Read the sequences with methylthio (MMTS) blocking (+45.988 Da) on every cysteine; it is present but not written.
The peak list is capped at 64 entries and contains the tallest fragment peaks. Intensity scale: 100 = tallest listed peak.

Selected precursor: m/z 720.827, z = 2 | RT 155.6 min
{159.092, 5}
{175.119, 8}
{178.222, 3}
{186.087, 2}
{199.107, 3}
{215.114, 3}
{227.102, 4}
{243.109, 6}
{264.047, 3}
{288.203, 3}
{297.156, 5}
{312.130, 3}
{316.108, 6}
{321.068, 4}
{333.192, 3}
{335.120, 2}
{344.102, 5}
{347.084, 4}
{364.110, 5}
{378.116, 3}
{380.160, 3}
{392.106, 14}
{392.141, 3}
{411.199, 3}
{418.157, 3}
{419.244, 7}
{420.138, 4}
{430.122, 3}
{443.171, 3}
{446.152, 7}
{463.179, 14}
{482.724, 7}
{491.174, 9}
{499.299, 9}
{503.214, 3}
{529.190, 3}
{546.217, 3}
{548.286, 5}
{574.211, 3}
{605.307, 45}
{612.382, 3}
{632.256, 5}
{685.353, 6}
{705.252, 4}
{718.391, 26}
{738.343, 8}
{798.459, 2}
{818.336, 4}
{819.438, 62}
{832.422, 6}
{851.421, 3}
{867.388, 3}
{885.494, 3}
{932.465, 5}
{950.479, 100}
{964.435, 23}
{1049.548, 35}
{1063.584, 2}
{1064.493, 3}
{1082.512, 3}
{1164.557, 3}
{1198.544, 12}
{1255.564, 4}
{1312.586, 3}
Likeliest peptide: AGGGCVMTIGEMLR
Posterior probability: 0.99
PTMs: only the fixed ones; Molecular formula: C57H101N17O18S4; Theoretical neutral mass: 1439.6393 Da; Backbone bonds with an ion: 12 of 13; From protein: Pre-mRNA-splicing factor 38B (Prpf38b, Q80SY5); Protein positions: 193-206; Organism: Mus musculus
Annotation: y1 175.119, b3 186.087, a4 215.114, b4 243.109, int. GGC 264.047, y2 288.203, int. GGGC 321.068, a5 364.110, b5 392.106, y3 419.244, a6 463.179, b6 491.174, y4 548.286, y5 605.307, b8-H2O 705.252, y6 718.391, b9-H2O 818.336, y7 819.438, y8-H2O 932.465, y8 950.479, y9 1049.548, y10 1198.544, y11 1255.564, y12 1312.586
Looks chimeric with: NKQEIAFYSLPEFEEWK (3+), giving y2 333.192, y5 738.343, y6 867.388, y7 964.435, y9 1164.557

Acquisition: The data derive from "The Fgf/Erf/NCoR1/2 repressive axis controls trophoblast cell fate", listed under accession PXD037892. Species of origin: Mus musculus. Sample details: strain: TSGFP trophoblast stem cell line; material: trophoblast stem cells; genotype: Tbl1x-3xFlag overexpression; treatment: PD0325901; dose: 3 µM; extract: anti-FLAG co-immunoprecipitation of nuclear extract, on-bead digest; method: Orbitrap Fusion Lumos. The peptides result from digestion with trypsin. Fragmentation | HCD.